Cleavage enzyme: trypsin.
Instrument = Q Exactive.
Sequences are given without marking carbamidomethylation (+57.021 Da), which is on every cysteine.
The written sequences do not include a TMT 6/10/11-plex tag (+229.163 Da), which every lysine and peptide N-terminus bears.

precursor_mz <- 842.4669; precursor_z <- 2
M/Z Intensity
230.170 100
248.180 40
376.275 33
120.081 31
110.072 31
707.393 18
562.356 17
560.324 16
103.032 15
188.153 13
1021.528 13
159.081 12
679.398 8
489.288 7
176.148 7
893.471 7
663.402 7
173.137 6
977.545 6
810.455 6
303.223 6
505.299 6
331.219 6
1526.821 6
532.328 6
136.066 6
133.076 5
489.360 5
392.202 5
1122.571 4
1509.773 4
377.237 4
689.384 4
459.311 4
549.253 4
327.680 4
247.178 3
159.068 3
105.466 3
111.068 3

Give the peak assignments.
376.28 is y1; 562.36 is y2; 663.40 is y3; 977.55 is y5; 331.22 is b1; 489.29 is b3; 560.32 is b4; 707.39 is b5; 893.47 is b6; 1021.53 is b7; 1122.57 is b8; 689.38 is b5-H2O; 303.22 is a1; 532.33 is a4; 679.40 is a5; 120.08 is Imm-F; 230.17 is cleaved tag

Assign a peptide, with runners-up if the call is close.
1) TTGAFWQTWK (99%)

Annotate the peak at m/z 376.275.
The m/z 376.275 peak is y1, meaning the last residue (K), charge 1+.